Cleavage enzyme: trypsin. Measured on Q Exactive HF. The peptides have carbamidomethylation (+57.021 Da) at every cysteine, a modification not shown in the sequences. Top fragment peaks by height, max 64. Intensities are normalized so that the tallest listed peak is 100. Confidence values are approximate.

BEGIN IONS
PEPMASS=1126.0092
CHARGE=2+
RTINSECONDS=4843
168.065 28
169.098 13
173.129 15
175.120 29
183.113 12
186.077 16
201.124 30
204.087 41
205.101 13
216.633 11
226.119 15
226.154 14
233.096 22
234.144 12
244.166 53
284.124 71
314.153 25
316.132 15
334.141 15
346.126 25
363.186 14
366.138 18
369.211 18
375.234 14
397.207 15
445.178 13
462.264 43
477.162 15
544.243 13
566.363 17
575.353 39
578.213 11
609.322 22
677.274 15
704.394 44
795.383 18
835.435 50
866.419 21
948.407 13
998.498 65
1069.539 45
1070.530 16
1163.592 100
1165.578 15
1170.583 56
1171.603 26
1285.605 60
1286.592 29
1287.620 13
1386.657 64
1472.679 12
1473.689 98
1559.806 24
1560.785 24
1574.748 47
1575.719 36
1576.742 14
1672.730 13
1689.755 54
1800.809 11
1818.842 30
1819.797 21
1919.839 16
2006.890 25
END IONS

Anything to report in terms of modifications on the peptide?
No.

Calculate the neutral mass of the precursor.
M = (m/z − 1.00728) × 2 = 2250.004 Da.

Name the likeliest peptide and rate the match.
VTMTEDTSTDTAYMELSSLR
Conf.: firm

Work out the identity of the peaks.
173.129 a2+ | 175.120 y1+ | 183.113 b2-H2O+ | 201.124 b2+ | 205.101 int(TM-CO) | 233.096 int(TM) | 314.153 b3-H2O+ | 316.132 int(TMT-H2O) | 334.141 int(TMT) | 346.126 int(TED) | 375.234 y3+ | 462.264 y4+ | 477.162 int(MTED) | 544.243 b5-H2O+ | 575.353 y5+ | 677.274 b6+ | 704.394 y6+ | 835.435 y7+ | 948.407 b9-H2O+ | 998.498 y8+ | 1069.539 y9+ | 1170.583 y10+ | 1285.605 y11+ | 1386.657 y12+ | 1473.689 y13+ | 1574.748 y14+ | 1672.730 y15-NH3+ | 1689.755 y15+ | 1800.809 y16-H2O+ | 1818.842 y16+ | 1919.839 y17+

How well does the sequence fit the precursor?
+0.3 ppm, based on a calculated m/z of 1126.0089.

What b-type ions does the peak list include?
b2 and b6.

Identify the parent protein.
Immunoglobulin heavy variable 1-24 (IGHV1-24, A0A0C4DH33), residues 87 to 106.

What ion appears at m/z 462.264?
It is y4+ at m/z 462.264: the last 4 residues (SSLR), charge 1+.